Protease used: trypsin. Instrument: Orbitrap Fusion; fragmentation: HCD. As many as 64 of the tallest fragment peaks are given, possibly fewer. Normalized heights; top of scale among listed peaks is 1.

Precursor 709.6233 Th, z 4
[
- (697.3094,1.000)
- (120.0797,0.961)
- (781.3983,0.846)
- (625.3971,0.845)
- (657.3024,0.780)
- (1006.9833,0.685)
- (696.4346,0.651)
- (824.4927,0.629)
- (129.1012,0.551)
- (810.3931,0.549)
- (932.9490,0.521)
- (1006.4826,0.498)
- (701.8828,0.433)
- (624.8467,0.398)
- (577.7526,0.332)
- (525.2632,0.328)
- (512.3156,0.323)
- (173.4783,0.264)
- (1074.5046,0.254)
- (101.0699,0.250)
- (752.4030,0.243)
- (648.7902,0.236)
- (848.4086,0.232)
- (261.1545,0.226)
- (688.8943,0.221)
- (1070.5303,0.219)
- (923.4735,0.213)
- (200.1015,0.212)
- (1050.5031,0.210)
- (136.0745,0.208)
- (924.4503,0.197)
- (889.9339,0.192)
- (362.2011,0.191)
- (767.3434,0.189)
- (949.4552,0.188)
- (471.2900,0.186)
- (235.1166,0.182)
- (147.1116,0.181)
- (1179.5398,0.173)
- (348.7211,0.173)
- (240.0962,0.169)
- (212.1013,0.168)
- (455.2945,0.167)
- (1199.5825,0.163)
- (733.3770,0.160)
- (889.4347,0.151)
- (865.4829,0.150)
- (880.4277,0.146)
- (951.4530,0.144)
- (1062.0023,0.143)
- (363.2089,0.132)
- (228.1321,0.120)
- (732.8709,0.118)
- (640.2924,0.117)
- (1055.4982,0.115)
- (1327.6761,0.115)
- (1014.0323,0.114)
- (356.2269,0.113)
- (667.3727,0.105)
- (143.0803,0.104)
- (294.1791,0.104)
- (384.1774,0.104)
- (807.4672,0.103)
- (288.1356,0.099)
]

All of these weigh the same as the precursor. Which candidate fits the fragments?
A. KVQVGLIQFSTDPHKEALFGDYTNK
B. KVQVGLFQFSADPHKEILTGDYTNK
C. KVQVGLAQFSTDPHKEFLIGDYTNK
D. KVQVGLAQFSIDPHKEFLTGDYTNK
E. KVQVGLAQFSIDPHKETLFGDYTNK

C
Looking at matched b and y ions, we get 11 for A, 10 for B, 22 for C, 17 for D and 17 for E.

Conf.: 99%
Ion assignments:
mz,ion
147.1116,y1
261.1545,y2
362.2011,y3
525.2632,y4
640.2924,y5
697.3094,y6
810.3931,y7
923.4735,y8
1199.5825,y10
1327.6761,y11
732.8709,y12^2
781.3983,y13^2
889.4347,y15^2
932.9490,y16^2
1006.4826,y17^2
356.2269,b3
455.2945,b4
512.3156,b5
625.3971,b6
696.4346,b7
348.7211,b7^2
824.4927,b8
129.1012,y1-H2O
880.4277,y15-H2O^2
1062.0023,y18-NH3^2
807.4672,b8-NH3
200.1015,internal AQ
228.1321,internal VQ
235.1166,internal PH
363.2089,internal PHK
752.4030,internal PHKEFL
101.0699,imm Q
120.0797,imm F
136.0745,imm Y
733.3770,y12^2 iso1
889.9339,y15^2 iso1
1006.9833,y17^2 iso1